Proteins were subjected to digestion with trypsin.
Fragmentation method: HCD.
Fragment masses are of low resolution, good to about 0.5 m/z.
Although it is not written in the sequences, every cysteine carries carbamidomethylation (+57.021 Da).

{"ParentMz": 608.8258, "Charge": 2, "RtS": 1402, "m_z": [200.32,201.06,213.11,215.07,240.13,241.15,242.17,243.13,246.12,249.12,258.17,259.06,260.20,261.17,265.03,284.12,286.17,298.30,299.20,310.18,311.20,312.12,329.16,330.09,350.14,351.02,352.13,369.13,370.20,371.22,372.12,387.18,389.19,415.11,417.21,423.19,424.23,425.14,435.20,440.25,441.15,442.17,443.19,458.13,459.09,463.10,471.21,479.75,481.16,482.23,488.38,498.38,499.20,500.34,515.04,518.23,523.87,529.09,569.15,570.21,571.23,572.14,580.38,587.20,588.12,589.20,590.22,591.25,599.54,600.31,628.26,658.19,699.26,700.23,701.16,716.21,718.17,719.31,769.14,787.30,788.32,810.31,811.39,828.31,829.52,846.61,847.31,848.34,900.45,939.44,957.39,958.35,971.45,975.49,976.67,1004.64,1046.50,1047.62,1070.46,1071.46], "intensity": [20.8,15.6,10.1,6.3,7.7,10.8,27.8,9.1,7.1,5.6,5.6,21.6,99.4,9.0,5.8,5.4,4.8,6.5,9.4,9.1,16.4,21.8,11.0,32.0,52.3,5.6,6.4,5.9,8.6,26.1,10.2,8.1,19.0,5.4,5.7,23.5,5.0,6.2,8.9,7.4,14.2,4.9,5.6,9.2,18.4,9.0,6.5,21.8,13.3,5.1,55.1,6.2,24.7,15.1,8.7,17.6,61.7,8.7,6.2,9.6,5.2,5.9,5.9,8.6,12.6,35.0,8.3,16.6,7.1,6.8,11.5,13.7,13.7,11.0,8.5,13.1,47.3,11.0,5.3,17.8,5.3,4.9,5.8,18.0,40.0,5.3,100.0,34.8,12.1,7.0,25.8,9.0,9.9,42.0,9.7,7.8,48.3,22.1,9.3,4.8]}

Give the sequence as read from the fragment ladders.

For precursor m/z 608.8258 and charge 2+: neutral mass 1215.637 Da.

The y series goes from the C-terminus, and its starting value is water plus a proton (19.018):
y2 260.20: +241.18 = perhaps K/Q + L/I (order unknown)
y3 389.19: +128.99 = E
y4 518.23: +129.04 = E
y5 589.20: +70.97 = A
y6 718.17: +128.97 = E
y7 847.31: +129.14 = E
y8 975.49: +128.18 = K/Q
y9 1046.50: +71.01 = A
Whole peptide (MH+) minus the last y ion: 170.14 = perhaps A + V, or G + L/I (order unknown)

From a start of one proton (1.007), the b ions read from the N-terminal end:
b(n) 370.20: +369.19 = a gap of unknown composition
b(n) 499.20: +129.00 = E
b(n) 628.26: +129.06 = E
b(n) 699.26: +71.00 = A
b(n) 828.31: +129.05 = E
b(n) 957.39: +129.08 = E
b(n) 1070.46: +113.07 = L/I
Step from the last b ion to MH+ less water: 128.17 = K/Q

What the steps support is [gap 170.14]A(K/Q)EEAEEL(K/Q); they leave the rest open. Read L as L or I.

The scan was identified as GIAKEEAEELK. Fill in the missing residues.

170.14 = GI (calculated 170.106)
The peptide's calculated mass is 1215.635 Da.

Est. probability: 99%
Explained peaks: 242.17 -> b(3) or y(2)-H2O; 260.20 -> y(2); 350.14 -> b(7)^2+; 352.13 -> b(4)-H2O; 370.20 -> b(4); 371.22 -> y(3)-H2O; 389.19 -> y(3); 471.21 -> a(5); 481.16 -> b(5)-H2O; 488.38 -> y(8)^2+; 499.20 -> b(5); 518.23 -> y(4); 523.87 -> y(9)^2+; 580.38 -> y(10)^2+; 589.20 -> y(5); 590.22 -> y(5) isotope; 628.26 -> b(6); 699.26 -> b(7); 718.17 -> y(6); 719.31 -> y(6) isotope; 810.31 -> b(8)-H2O; 811.39 -> b(8)-NH3; 828.31 -> b(8); 847.31 -> y(7); 848.34 -> y(7) isotope; 939.44 -> b(9)-H2O; 957.39 -> b(9); 958.35 -> b(9) isotope; 975.49 -> y(8); 976.67 -> y(8) isotope; 1046.50 -> y(9); 1047.62 -> y(9) isotope; 1070.46 -> b(10); 1071.46 -> b(10) isotope